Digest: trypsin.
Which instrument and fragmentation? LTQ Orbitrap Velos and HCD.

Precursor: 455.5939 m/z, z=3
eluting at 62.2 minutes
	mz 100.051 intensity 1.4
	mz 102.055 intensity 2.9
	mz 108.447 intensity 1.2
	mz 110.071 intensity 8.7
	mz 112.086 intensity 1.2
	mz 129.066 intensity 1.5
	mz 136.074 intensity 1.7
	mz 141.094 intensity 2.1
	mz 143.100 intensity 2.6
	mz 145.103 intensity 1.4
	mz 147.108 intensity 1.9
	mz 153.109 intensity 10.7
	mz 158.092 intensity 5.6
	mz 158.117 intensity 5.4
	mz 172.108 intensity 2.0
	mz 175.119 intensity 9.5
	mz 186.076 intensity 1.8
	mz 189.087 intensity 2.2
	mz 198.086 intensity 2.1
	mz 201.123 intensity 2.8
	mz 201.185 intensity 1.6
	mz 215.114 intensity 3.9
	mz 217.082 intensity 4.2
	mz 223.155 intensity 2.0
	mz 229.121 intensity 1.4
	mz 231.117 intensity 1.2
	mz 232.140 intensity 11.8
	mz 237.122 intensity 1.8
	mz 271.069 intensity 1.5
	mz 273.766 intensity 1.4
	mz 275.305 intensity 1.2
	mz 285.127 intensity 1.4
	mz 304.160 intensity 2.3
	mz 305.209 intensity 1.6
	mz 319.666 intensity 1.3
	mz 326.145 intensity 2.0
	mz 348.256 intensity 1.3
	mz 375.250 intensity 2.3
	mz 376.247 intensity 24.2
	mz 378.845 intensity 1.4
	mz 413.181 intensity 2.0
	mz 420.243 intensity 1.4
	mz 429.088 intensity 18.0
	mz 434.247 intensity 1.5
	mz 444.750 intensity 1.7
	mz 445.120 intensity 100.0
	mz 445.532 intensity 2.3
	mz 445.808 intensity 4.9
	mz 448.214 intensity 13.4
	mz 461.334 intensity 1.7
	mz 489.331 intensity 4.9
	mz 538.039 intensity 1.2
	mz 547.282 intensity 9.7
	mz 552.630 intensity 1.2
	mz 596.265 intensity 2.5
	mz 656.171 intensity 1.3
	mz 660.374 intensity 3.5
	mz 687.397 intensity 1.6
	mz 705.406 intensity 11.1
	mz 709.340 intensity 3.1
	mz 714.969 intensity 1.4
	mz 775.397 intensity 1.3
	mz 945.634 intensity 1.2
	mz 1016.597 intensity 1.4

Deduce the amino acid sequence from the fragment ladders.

The neutral mass is 1363.760 Da for the 3+ precursor at m/z 455.5939.

Series: y; read from: C-terminus; start: water plus a proton (19.018):
y1 175.119: +156.101 = R
y2 232.140: +57.021 = G
y4 448.214: +216.074 = a mass that would fit D + T, or E + S
y5 547.282: +99.068 = V
y6 660.374: +113.092 = L/I
y7 775.397: +115.023 = D
Last y ion to MH+: 589.37 = a mass that would fit V + W, after taking off the terminal +304.21

b ions in order from the N-terminus, measured from a proton (1.007):
b1 376.247: +375.240 = A with the terminal +304.21
b2 489.331: +113.084 = L/I
b4 705.406: +216.075 = a mass that would fit D + T, or E + S

Between the cleavages of b 489.331 and y 775.397, by the precursor mass: 101.05 = T

Reading, N- to C-terminus: (+304.21)-ALTDLV(216.074 Da)GR (unresolved stretches are given as masses). L = Leu or Ile.

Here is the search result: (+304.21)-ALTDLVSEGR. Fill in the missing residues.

216.074 = SE (calculated 216.075)
The whole peptide comes to 1363.761 Da, against 1363.760 measured.

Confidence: 99%
Matched peaks: 175.119 is y1, 232.140 is y2, 448.214 is y4, 547.282 is y5, 660.374 is y6, 775.397 is y7, 376.247 is b1, 489.331 is b2, 705.406 is b4, 158.092 is y1-NH3, 215.114 is y2-NH3, 687.397 is b4-H2O, 348.256 is a1, 461.334 is a2, 102.055 is imm. E, 112.086 is imm. R-NH3, 305.209 is whole tag